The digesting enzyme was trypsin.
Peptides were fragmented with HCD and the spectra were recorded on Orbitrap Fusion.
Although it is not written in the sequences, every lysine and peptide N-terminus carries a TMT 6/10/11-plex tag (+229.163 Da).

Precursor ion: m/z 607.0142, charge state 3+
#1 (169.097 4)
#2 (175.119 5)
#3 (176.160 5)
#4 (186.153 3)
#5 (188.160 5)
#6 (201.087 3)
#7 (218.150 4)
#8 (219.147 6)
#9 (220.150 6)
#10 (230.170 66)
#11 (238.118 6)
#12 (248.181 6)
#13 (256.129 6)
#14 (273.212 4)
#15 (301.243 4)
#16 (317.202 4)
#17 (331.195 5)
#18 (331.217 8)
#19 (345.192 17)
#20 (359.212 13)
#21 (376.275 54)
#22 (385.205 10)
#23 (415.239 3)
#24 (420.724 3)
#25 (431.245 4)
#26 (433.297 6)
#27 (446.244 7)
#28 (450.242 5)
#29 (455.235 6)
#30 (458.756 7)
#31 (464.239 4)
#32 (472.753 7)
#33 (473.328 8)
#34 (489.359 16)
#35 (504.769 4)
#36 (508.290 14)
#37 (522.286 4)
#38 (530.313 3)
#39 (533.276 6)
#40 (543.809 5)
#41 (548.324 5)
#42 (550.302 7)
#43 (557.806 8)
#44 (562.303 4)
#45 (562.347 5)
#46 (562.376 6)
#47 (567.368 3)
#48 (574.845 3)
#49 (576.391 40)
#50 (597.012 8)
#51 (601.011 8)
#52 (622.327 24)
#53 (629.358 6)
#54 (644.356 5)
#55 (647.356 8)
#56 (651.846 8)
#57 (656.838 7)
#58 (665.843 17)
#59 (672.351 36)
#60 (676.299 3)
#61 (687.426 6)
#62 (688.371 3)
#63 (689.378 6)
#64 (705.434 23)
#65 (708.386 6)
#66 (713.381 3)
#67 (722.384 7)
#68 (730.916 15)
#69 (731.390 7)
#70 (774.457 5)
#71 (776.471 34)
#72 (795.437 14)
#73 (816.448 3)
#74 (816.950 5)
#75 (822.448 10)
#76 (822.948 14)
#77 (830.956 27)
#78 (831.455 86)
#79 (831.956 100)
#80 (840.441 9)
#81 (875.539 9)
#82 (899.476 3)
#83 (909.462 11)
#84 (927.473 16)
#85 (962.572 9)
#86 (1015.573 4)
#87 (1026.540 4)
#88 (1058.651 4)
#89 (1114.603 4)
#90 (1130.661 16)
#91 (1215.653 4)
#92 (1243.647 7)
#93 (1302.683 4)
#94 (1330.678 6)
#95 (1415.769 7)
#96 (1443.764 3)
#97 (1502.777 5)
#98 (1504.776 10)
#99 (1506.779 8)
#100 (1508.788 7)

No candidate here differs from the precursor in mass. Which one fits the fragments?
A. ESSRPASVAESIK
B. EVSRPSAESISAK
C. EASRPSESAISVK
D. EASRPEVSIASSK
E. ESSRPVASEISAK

Pick A, ESSRPASVAESIK. Per candidate, the matched b and y ions number 24 for A, 5 for B, 7 for C, 7 for D and 12 for E.

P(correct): 0.99
Matched peaks:
| m/z | ion |
|---|---|
| 376.275 | y1 |
| 489.359 | y2 |
| 576.391 | y3 |
| 705.434 | y4 |
| 776.471 | y5 |
| 875.539 | y6 |
| 962.572 | y7 |
| 1130.661 | y9 |
| 730.916 | y12^2 |
| 359.212 | b1 |
| 446.244 | b2 |
| 533.276 | b3 |
| 689.378 | b4 |
| 345.192 | b4^2 |
| 472.753 | b7^2 |
| 522.286 | b8^2 |
| 1114.603 | b9 |
| 557.806 | b9^2 |
| 1243.647 | b10 |
| 622.327 | b10^2 |
| 1330.678 | b11 |
| 665.843 | b11^2 |
| 1443.764 | b12 |
| 722.384 | b12^2 |
| 687.426 | y4-H2O |
| 672.351 | b4-NH3 |
| 385.205 | b5-NH3^2 |
| 840.441 | b6-NH3 |
| 420.724 | b6-NH3^2 |
| 927.473 | b7-NH3 |
| 464.239 | b7-NH3^2 |
| 1026.540 | b8-NH3 |
| 656.838 | b11-H2O^2 |
| 713.381 | b12-H2O^2 |
| 331.217 | a1 |
| 1215.653 | a10 |
| 1302.683 | a11 |
| 1415.769 | a12 |
| 601.011 | precursor-H2O^3 |
| 169.097 | internal PA |
| 201.087 | internal AE |
| 238.118 | internal PAS-H2O |
| 256.129 | internal PAS |
| 230.170 | tag ion |